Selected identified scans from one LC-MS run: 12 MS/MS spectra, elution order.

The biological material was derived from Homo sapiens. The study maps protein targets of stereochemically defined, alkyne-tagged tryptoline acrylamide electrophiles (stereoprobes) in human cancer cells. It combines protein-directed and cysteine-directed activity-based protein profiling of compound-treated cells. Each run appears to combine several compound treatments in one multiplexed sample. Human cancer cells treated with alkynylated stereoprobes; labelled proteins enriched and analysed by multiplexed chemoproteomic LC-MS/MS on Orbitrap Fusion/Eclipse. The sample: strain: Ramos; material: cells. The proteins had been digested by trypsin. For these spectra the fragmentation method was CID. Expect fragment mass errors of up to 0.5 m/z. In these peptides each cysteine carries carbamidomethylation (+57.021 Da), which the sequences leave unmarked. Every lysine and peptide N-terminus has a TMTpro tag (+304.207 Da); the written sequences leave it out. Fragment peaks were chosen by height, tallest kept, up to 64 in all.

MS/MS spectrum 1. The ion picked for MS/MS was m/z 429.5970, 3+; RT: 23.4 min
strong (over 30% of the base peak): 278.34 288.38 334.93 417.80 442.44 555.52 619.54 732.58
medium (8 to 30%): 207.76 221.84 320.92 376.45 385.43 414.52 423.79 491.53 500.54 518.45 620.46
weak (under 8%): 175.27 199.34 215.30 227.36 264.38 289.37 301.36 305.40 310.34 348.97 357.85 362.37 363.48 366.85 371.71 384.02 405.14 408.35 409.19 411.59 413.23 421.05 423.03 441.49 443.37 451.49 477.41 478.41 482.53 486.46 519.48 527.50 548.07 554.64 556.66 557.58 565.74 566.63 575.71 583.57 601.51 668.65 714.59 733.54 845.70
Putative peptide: HILTTELR
Chance of being right: 99%
PTMs: only the fixed ones
Molecular formula: C51[13C]7H100N14[15N]2O16
Calculated mass: 1285.7679 Da
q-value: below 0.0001
Protein match: Transformation/transcription domain-associated protein (TRRAP, Q9Y4A5)
Location: 337-344
Neutral mass: 1285.769 Da
Residues whose order the peaks leave open: T5-E6
Marked peaks: 619.54 [y_5] | 442.44 [b_1] | 278.34 [b_2(2+)] | 334.93 [b_3(2+)] | 288.38 [y_2] | 732.58 [y_6] | 555.52 [b_2] | 414.52 [y_7-18(2+) or a_1] | 491.53 [b_6-18(2+)] | 500.54 [b_6(2+)] | 518.45 [y_4] | 376.45 [b_4-18(2+)] | 620.46 [y_5 iso1] | 385.43 [b_4(2+)] | 221.84 [b_1(2+)] | 733.54 [y_6 iso1] | 443.37 [b_1 iso1] | 556.66 [b_2 iso1] | 714.59 [y_6-18] | 668.65 [b_3] | 519.48 [y_4 iso1] | 366.85 [y_6(2+)] | 845.70 [y_7] | 175.27 [y_1] | 601.51 [y_5-18]

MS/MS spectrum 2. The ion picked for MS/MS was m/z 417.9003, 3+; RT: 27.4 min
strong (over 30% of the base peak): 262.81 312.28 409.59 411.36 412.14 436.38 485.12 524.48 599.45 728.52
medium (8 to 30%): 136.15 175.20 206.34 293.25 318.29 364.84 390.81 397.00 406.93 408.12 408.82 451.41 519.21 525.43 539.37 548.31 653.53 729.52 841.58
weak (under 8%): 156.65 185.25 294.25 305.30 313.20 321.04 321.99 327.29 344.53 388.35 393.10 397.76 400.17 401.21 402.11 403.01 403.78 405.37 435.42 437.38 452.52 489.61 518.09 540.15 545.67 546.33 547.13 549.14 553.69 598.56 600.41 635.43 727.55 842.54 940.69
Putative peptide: MYELVHR
Chance of being right: 99%
PTMs: only the fixed ones
Molecular formula: C50[13C]7H91N13[15N]2O14S
Calculated mass: 1250.6766 Da
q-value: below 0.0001
Protein match: mRNA export factor GLE1 (GLE1, Q53GS7)
Location: 134-140
Neutral mass: 1250.679 Da
Residues whose order the peaks leave open: none
Marked peaks: 411.36 [y_3] | 728.52 [b_3] | 524.48 [y_4] | 312.28 [y_2] | 436.38 [b_1] | 599.45 [b_2] | 262.81 [y_4(2+)] | 841.58 [b_4] | 408.82 [y_6(2+)] | 653.53 [y_5] | 539.37 [b_6(2+)] | 175.20 [y_1] | 136.15 [immonium Y] | 318.29 [y_5-18(2+)] | 729.52 [b_3 iso1] | 364.84 [b_3(2+)] | 525.43 [y_4 iso1] | 206.34 [y_3(2+)] | 600.41 [b_2 iso1] | 940.69 [b_5] | 842.54 [b_4 iso1] | 437.38 [b_1 iso1] | 327.29 [y_5(2+)]

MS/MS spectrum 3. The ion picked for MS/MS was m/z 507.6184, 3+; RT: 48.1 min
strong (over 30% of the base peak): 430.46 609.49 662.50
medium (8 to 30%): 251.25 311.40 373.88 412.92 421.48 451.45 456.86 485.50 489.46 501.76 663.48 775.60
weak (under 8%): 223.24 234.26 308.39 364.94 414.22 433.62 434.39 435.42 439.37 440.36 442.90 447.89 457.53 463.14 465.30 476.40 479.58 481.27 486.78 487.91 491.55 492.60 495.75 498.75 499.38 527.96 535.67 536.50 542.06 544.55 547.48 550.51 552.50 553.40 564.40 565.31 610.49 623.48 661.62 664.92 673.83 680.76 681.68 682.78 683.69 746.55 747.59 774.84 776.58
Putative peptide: ELDLHGLYTR
Chance of being right: 99%
PTMs: only the fixed ones
Molecular formula: C62[13C]7H110N16[15N]2O20
Calculated mass: 1519.8319 Da
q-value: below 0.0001
Protein match: AT-rich interactive domain-containing protein 2 (ARID2, Q68CP9)
Location: 44-53
Neutral mass: 1519.833 Da
Residues whose order the peaks leave open: L2-D3, T9-R10
Marked peaks: 430.46 [y_7(2+)] | 662.50 [b_3] | 609.49 [y_5] | 373.88 [y_6(2+)] | 775.60 [b_4] | 456.86 [b_5(2+)] | 485.50 [b_6(2+)] | 501.76 [parent-18(3+)] | 421.48 [y_7-18(2+) or y_3-18] | 663.48 [b_3 iso1] | 610.49 [y_5 iso1] | 439.37 [y_3] | 544.55 [y_9(2+)] | 552.50 [y_4] | 434.39 [b_1] | 746.55 [y_6] | 542.06 [b_7(2+)] | 776.58 [b_4 iso1] | 623.48 [b_8(2+)] | 553.40 [y_4 iso1] | 440.36 [y_3 iso1] | 435.42 [b_1 iso1]

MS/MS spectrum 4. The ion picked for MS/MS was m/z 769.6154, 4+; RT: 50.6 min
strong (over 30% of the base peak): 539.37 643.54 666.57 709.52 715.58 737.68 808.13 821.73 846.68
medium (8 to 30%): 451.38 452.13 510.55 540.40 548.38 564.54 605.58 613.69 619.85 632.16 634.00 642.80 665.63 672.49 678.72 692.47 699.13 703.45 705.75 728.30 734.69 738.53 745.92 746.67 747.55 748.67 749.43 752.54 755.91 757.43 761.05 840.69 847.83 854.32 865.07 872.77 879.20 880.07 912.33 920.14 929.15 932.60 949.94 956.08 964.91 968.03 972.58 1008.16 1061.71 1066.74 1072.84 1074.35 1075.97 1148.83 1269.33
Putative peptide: AHGGPNFMMHSGISQASEYDDPPGLR
Chance of being right: 95%
PTMs: only the fixed ones
Molecular formula: C126[13C]7H200N36[15N]2O42S2
Calculated mass: 3074.4299 Da
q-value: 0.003
Protein match: CCR4-NOT transcription complex subunit 1 (CNOT1, A5YKK6)
Location: 1824-1849
Neutral mass: 3074.432 Da
Residues whose order the peaks leave open: A1-I13, Y19-D20, P22-R26
Marked peaks: 539.37 [y_5] | 846.68 [y_16(2+) or b_21(3+)] | 715.58 [b_18(3+)] | 643.54 [b_16(3+)] | 821.73 [b_13(2+)] | 808.13 [b_20(3+)] | 1269.33 [b_21(2+)] | 1072.84 [b_18(2+)] | 932.60 [y_8] | 929.15 [b_15(2+)] | 1008.16 [b_17(2+)] | 865.07 [b_14(2+)] | 540.40 [y_5 iso1]

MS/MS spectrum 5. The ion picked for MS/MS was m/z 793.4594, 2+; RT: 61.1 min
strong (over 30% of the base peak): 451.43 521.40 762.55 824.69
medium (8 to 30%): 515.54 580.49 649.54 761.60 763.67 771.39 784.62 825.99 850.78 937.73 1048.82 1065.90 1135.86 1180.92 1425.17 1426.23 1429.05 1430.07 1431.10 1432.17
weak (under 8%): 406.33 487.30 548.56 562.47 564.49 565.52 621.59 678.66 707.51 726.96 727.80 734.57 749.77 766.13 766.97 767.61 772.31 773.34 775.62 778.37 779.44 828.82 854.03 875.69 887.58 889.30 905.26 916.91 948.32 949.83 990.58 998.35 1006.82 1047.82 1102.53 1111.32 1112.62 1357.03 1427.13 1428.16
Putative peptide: TDQLPFEK
Chance of being right: 99%
PTMs: only the fixed ones
Molecular formula: C60[13C]14H118N12[15N]4O21
Calculated mass: 1584.9009 Da
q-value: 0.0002
Protein match: Dual specificity protein phosphatase 12 (DUSP12, Q9UNI6)
Location: 133-140
Neutral mass: 1584.904 Da
Residues whose order the peaks leave open: P5-F6
Marked peaks: 824.69 [y_4] | 762.55 [b_4] | 521.40 [b_2] | 451.43 [y_1] | 1065.90 [y_6] | 784.62 [parent-18(2+)] | 1135.86 [b_7] | 649.54 [b_3] | 1048.82 [y_6-17] | 937.73 [y_5] | 1180.92 [y_7] | 763.67 [b_4 iso1] | 580.49 [y_2] | 734.57 [a_4] | 1047.82 [y_6-18] | 621.59 [a_3] | 406.33 [b_1] | 562.47 [y_2-18] | 1006.82 [b_6]

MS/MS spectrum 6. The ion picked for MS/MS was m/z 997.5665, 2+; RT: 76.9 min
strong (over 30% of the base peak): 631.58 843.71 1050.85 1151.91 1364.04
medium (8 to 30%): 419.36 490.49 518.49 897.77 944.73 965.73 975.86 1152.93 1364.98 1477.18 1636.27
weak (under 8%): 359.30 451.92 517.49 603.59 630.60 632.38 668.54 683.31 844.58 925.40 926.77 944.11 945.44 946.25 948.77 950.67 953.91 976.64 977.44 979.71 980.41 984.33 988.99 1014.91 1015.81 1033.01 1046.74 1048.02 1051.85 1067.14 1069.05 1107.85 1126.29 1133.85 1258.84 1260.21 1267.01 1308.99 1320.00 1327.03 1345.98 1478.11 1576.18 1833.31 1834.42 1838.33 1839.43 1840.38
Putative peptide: NVIPDTPPSTPLVPSR
Chance of being right: 99%
PTMs: only the fixed ones
Molecular formula: C83[13C]7H149N21[15N]2O27
Calculated mass: 1993.1169 Da
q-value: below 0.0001
Protein match: A-kinase anchor protein 11 (AKAP11, Q9UKA4)
Location: 1095-1110
Neutral mass: 1993.118 Da
Residues whose order the peaks leave open: P8-T10, P11-V13, P14-R16
Marked peaks: 1364.04 [y_13] | 1151.91 [y_11] | 631.58 [b_3] | 843.71 [b_5] | 1050.85 [y_10] | 518.49 [b_2] | 419.36 [b_1] | 944.73 [b_6] | 1477.18 [y_14] | 1364.98 [y_13 iso1] | 1152.93 [y_11 iso1] | 490.49 [a_2] | 1636.27 [b_13] | 668.54 [y_6] | 603.59 [a_3] | 988.99 [parent-18(2+)] | 1576.18 [y_15] | 1327.03 [b_10] | 1345.98 [y_13-18] | 1267.01 [y_12] | 359.30 [y_3] | 1051.85 [y_10 iso1] | 844.58 [b_5 iso1] | 953.91 [y_9] | 1308.99 [b_10-18] | 1478.11 [y_14 iso1] | 1133.85 [y_11-18] | 632.38 [b_3 iso1] | 926.77 [b_6-18]

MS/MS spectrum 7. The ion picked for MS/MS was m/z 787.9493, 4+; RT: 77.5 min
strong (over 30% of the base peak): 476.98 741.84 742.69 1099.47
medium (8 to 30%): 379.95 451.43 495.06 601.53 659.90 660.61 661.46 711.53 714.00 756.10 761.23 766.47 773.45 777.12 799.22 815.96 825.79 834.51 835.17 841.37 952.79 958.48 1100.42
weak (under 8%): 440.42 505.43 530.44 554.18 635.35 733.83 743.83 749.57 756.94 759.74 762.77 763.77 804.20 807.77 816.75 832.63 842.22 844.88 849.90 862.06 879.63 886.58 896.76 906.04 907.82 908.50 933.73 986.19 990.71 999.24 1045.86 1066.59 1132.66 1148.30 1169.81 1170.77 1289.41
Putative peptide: EYTDENIQEGLAPKPPPPIK
Chance of being right: 90%
PTMs: only the fixed ones
Molecular formula: C125[13C]21H233N27[15N]6O42
Calculated mass: 3147.7638 Da
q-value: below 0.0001
Protein match: Mediator of RNA polymerase II transcription subunit 7 (MED7, O43513)
Location: 20-39
Neutral mass: 3147.768 Da
Residues whose order the peaks leave open: E1-I7, Q8-E9, G10-L11, P13-K14, P17-I19
Marked peaks: 1099.47 [b_14(2+)] | 476.98 [y_6(2+)] | 799.22 [b_11(2+)] | 834.51 [b_12(2+)] | 777.12 [y_9(2+)] | 379.95 [y_4(2+)] | 952.79 [y_6] | 714.00 [b_9(2+)] | 451.43 [y_1] | 990.71 [y_13(2+)] | 862.06 [y_11(2+)]

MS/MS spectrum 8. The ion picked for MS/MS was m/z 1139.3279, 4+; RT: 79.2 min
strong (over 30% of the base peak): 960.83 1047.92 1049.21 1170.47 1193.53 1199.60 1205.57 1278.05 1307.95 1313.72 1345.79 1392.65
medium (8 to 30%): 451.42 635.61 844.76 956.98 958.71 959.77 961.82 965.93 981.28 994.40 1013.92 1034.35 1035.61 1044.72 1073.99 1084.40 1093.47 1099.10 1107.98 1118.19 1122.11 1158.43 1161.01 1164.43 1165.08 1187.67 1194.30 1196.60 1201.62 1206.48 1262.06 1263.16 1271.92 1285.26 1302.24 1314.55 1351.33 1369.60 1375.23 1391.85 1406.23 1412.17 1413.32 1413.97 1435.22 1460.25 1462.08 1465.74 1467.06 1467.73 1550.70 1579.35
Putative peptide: CSDAAGYPHATHDLEGPPLDAYSIQGQHTISPLDLAK
Chance of being right: 90%
PTMs: only the fixed ones
Molecular formula: C188[13C]14H311N49[15N]4O64S
Calculated mass: 4553.2782 Da
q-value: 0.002
Protein match: Poly(rC)-binding protein 1 (PCBP1, Q15365)
Location: 201-237
Neutral mass: 4553.282 Da
Residues whose order the peaks leave open: C1-D13, L14-E15, L19-D20, A21-H28, P32-D34, L35-A36
Marked peaks: 1047.92 [y_7] | 960.83 [y_6] | 965.93 [b_15(2+)] | 844.76 [b_13(2+)] | 1187.67 [y_19(2+)] | 1073.99 [y_17(2+)] | 635.61 [y_3] | 994.40 [b_16(2+)] | 961.82 [y_6 iso1] | 956.98 [y_24(3+) or y_15(2+)] | 1413.32 [b_24-18(2+)] | 1161.01 [y_8] | 451.42 [y_1] | 1262.06 [y_9] | 1263.16 [y_9 iso1]

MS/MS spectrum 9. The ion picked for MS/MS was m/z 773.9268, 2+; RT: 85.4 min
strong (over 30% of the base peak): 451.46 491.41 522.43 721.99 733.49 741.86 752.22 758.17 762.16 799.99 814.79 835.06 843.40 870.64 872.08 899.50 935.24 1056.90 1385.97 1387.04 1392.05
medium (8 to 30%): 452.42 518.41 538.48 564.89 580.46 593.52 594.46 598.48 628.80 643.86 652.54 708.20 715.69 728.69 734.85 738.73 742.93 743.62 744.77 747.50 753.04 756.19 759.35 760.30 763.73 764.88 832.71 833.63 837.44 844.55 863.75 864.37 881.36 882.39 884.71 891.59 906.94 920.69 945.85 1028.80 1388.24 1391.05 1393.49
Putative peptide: ADLEVLTYYR
Chance of being right: 90%
PTMs: only the fixed ones
Molecular formula: C65[13C]7H112N14[15N]2O21
Calculated mass: 1545.8363 Da
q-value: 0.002
Protein match: Inositol 1,4,5-trisphosphate-gated calcium channel ITPR2 (ITPR2, Q14571)
Location: 722-731
Neutral mass: 1545.839 Da
Residues whose order the peaks leave open: A1-D2, L3-E4, T7-R10
Marked peaks: 733.49 [b_4] | 1056.90 [y_8] | 814.79 [y_6] | 491.41 [b_2] | 715.69 [y_5 or b_4-18] | 832.71 [b_5] | 945.85 [b_6] | 1028.80 [b_7-18]

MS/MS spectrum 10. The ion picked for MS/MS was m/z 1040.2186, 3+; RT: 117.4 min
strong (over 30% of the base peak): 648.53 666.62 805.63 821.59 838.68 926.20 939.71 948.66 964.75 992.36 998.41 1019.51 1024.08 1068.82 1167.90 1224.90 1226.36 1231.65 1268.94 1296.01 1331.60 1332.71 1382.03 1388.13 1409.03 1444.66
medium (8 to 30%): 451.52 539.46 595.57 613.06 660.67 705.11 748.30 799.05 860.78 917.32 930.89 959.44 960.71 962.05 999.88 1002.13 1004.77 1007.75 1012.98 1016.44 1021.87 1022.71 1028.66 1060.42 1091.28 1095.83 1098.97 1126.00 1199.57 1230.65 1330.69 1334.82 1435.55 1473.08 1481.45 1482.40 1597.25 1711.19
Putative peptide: LLENSSFEAINSQLTVETGDAHIIGR
Chance of being right: 99%
PTMs: only the fixed ones
Molecular formula: C129[13C]7H221N35[15N]2O46
Calculated mass: 3117.6267 Da
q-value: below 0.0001
Protein match: Repressor of RNA polymerase III transcription MAF1 homolog (MAF1, Q9H063)
Location: 3-28
Neutral mass: 3117.634 Da
Residues whose order the peaks leave open: L1-E3, N4-F7, S12-Q13, G19-D20
Marked peaks: 1268.94 [y_12] | 1331.60 [b_22(2+)] | 1409.03 [b_10] | 1068.82 [y_10] | 1444.66 [b_24(2+)] | 926.20 [b_14(2+)] | 939.71 [y_9] | 838.68 [y_8] | 1388.13 [b_23(2+)] | 1382.03 [y_13] | 1167.90 [y_11] | 1296.01 [b_9] | 1224.90 [b_8] | 666.62 [y_6] | 1473.08 [b_25(2+)] | 1095.83 [b_7] | 860.78 [b_13-18(2+)] | 1435.55 [b_24-18(2+)] | 613.06 [b_8(2+)] | 799.05 [y_15(2+)] | 1012.98 [y_19(2+)] | 595.57 [y_5] | 1711.19 [y_16] | 917.32 [b_14-18(2+)] | 660.67 [b_3] | 705.11 [b_10(2+)]

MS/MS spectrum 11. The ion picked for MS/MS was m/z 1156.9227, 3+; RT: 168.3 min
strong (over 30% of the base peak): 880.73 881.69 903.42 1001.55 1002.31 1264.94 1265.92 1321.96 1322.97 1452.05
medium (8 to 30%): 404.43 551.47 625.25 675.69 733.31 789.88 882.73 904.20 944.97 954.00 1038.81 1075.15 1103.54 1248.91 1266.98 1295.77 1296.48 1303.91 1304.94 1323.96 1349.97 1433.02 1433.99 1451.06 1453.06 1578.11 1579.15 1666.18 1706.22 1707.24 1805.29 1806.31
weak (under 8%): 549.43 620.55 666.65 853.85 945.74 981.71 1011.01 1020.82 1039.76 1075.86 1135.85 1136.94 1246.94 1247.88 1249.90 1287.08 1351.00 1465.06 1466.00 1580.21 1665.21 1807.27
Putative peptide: VFPNEEDLTDLQVTIEGPEGTPYAGGLFR
Chance of being right: 99%
PTMs: only the fixed ones
Molecular formula: C150[13C]7H239N35[15N]2O51
Calculated mass: 3467.7421 Da
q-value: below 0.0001
Protein match: Ubiquitin-conjugating enzyme E2 S (UBE2S, Q16763)
Location: 33-61
Neutral mass: 3467.746 Da
Residues whose order the peaks leave open: F2-D7, T14-I15, P18-E19, P22-Y23, G25-R29
Marked peaks: 903.42 [b_13(2+)] | 1321.96 [y_13] | 1322.97 [y_13 iso1] | 880.73 [y_8] | 1452.05 [b_24-18(2+)] | 1264.94 [y_12] | 1265.92 [y_12 iso1] | 881.69 [y_8 iso1] | 944.97 [b_14-18(2+)] | 1451.06 [y_14] | 789.88 [b_11(2+)] | 1579.15 [b_11 iso1] | 1578.11 [b_11] | 1248.91 [b_8] | 625.25 [b_8(2+)] | 404.43 [b_1] | 675.69 [b_9(2+)] | 1038.81 [y_10] | 1707.24 [b_12 iso1] | 733.31 [b_10(2+)] | 1706.22 [b_12] | 1103.54 [b_17(2+)] | 1805.29 [b_13] | 1303.91 [y_13-18] | 1349.97 [b_9] | 1304.94 [y_13-18 iso1] | 1665.21 [y_16] | 1039.76 [y_10 iso1] | 1249.90 [b_8 iso1] | 853.85 [b_12(2+)] | 1465.06 [b_10] | 549.43 [y_5] | 1246.94 [y_12-18] | 981.71 [y_9] | 1351.00 [b_9 iso1] | 1135.85 [b_7] | 620.55 [y_6] | 1466.00 [b_10 iso1] | 1136.94 [b_7 iso1]

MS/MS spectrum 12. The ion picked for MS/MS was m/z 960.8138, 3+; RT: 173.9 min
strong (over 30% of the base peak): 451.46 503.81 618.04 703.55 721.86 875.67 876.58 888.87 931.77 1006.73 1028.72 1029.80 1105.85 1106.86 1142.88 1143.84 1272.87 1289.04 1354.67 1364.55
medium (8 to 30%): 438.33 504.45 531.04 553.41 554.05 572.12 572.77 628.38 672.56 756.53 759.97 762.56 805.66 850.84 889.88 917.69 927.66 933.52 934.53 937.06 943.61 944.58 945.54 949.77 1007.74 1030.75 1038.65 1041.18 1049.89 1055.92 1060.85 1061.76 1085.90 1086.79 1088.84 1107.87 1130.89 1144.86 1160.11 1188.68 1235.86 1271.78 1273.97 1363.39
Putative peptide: DVENIMVEEFVEGGPLDLFMHR
Chance of being right: 99%
PTMs: only the fixed ones
Molecular formula: C122[13C]7H199N29[15N]2O39S2
Calculated mass: 2879.4158 Da
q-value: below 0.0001
Protein match: Tyrosine-protein kinase JAK1 (JAK1, P23458)
Location: 660-681
Neutral mass: 2879.420 Da
Residues whose order the peaks leave open: D1-N4, E8-V11, L16-D17, L18-R22
Marked peaks: 1105.85 [b_7] | 1006.73 [b_6] | 1106.86 [b_7 iso1] | 1142.88 [y_10] | 875.67 [b_5] | 888.87 [y_15(2+)] | 1028.72 [y_8] | 703.55 [y_5] | 931.77 [y_7] | 876.58 [b_5 iso1] | 1007.74 [b_6 iso1] | 1271.78 [y_11] | 762.56 [b_4] | 572.12 [y_10(2+)] | 805.66 [b_11(2+)]